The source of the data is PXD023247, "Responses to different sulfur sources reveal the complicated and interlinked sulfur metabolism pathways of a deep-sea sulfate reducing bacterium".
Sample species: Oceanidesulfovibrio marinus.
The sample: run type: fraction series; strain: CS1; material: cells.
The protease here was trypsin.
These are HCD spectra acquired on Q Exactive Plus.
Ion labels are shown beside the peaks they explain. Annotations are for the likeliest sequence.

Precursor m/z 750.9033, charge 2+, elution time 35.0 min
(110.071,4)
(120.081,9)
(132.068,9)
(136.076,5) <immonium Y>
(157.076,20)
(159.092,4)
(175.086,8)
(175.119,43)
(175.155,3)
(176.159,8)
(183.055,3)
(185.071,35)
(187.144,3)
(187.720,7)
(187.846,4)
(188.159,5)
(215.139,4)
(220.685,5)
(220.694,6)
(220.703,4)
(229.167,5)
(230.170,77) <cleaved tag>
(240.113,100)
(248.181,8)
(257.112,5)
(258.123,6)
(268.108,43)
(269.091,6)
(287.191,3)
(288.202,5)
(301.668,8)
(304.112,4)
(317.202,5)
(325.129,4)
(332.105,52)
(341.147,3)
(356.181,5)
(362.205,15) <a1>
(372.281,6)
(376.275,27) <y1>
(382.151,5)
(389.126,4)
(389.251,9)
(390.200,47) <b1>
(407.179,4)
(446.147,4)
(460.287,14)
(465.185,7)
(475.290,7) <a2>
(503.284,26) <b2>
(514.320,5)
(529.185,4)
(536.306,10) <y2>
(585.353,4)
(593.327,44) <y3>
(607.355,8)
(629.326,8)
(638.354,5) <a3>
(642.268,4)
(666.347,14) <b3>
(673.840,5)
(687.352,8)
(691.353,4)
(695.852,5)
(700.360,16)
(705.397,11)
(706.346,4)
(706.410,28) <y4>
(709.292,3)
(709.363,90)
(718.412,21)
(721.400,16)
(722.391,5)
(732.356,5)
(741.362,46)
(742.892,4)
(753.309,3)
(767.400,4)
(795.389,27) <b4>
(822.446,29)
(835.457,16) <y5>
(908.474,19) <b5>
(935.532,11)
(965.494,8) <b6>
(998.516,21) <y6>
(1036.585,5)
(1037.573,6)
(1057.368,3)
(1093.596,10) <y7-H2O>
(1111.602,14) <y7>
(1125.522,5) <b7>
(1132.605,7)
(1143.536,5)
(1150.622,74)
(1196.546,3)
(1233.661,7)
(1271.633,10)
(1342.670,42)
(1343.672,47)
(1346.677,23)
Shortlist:
1) [TMT6plex]-C[Carbamidomethyl]LYELGC[Carbamidomethyl]K[TMT6plex], 99%
Modifications: a TMT 6/10/11-plex tag on the N-terminus, carbamidomethylation on C1, carbamidomethylation on C7 and a TMT 6/10/11-plex tag on K8 | Chemical formula: C60[13C]8H111N13[15N]2O18S2 | Monoisotopic mass: 1499.7882 Da | Mass error: +2.6 ppm | Intensity explained: 29% | Precursor neutral mass: 1499.792 Da | Cleavage: one end was not made by the enzyme